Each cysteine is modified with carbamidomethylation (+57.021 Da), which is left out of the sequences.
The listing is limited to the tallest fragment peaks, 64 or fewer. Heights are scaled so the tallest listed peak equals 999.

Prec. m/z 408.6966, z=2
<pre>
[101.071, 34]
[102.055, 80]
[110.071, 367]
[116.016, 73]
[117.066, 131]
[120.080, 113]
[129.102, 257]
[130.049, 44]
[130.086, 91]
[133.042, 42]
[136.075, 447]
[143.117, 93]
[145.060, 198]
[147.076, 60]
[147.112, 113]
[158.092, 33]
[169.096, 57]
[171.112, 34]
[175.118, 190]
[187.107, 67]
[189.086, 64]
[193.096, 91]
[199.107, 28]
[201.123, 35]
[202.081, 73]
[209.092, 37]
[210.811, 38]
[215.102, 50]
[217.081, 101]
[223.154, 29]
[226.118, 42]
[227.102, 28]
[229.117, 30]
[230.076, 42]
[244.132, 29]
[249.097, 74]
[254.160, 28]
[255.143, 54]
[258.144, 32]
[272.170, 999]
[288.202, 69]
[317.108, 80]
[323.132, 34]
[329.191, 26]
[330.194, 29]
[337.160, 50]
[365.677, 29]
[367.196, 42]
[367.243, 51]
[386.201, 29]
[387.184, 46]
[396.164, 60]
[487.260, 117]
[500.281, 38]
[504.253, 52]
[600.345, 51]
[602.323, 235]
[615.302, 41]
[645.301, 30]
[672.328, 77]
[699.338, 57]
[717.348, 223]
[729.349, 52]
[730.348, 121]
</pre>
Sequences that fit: {"SGGDLDPR": 0.99}
Mods: none | Molecular formula: C32H53N11O14 | Monoisotopic mass: 815.3773 Da | Cleavages seen: 6 of 7 | Protein match: Uncharacterized protein LOC116307005 (LOC116307005, A0A6P8J4T9) | Cleavage: one end was not made by the enzyme
Assigned peaks:
  175.12 y1+ +R
  272.17 y2+ +P
  500.28 y4+ +LD
  615.30 y5+ +D
  672.33 y6+ +G
  729.35 y7+ +G
  145.06 b2+ +SG
  202.08 b3+ +G
  317.11 b4+ +D
  158.09 y1-NH3+
  254.16 y2-H2O+
  255.14 y2-NH3+
  117.07 a2+
  230.08 internal GGD

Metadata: organism=Actinia fragacea. Experimental condition: extract: SDT buffer protein extract, trypsin digest. Protease for the digest: trypsin. Spectra from Q Exactive HF.